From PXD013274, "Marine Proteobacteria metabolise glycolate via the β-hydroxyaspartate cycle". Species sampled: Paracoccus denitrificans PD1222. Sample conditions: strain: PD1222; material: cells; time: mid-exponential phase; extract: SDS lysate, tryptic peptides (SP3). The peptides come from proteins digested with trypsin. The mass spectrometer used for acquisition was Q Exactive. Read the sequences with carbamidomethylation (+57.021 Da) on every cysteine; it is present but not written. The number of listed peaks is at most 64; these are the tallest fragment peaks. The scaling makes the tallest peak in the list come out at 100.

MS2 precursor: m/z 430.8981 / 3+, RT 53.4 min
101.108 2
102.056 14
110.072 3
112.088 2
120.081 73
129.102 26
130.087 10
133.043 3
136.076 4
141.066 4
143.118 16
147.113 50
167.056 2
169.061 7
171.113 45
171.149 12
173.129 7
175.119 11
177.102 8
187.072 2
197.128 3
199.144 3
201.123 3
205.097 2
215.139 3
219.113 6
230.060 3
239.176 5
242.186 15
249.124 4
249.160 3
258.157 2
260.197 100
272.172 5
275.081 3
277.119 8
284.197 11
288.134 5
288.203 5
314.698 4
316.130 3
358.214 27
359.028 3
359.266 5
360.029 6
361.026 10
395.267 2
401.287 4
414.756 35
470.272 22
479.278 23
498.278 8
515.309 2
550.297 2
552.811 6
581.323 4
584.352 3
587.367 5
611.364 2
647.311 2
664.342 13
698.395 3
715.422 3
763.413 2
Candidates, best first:
1) EGFELSISRPR	firm, 99%
Modified residues: none
Theoretical neutral mass: 1289.6728 Da
Matched intensity: 38%
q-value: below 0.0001
Observed mass: 1289.672 Da
Order taken from the database: S8-R9
Fragment annotation:
- 175.119: y1
- 272.172: y2
- 515.309: y4
- 258.157: y4^2+
- 314.698: y5^2+
- 715.422: y6
- 358.214: y6^2+
- 414.756: y7^2+
- 479.278: y8^2+
- 552.811: y9^2+
- 581.323: y10^2+
- 187.072: b2
- 498.278: y4-NH3
- 611.364: y5-NH3
- 698.395: y6-NH3
- 470.272: y8-H2O^2+
- 169.061: b2-H2O
- 316.130: b3-H2O
- 102.056: a1
- 112.088: immonium R-NH3
- 120.081: immonium F